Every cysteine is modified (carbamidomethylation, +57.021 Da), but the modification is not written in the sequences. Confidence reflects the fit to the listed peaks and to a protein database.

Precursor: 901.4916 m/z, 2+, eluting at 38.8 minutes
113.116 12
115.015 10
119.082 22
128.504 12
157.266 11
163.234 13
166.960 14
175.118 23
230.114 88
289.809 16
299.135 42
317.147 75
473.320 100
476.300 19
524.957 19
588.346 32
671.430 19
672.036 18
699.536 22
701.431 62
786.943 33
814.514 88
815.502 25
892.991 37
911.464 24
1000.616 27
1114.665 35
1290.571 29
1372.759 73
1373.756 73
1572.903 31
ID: TQSLGSNNSVILDGLKR (confidence 0.99)
Monoisotopic mass: 1800.9694 Da
Precursor error: -0.4 ppm
Taxon: Homo sapiens
Precursor neutral mass: 1800.969 Da
Peak labels: y1 (175.118), b2 (230.114), b3-H2O (299.135), b3 (317.147), y4 (473.320), y5 (588.346), y6 (701.431), y15 2+ (786.943), y7 (814.514), precursor-NH3 2+ (892.991), y9 (1000.616), y10 (1114.665), y13 (1372.759), y13 M+1 (1373.756)

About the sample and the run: Organism: Homo sapiens. The protease here was trypsin. Ion dissociation was performed by HCD.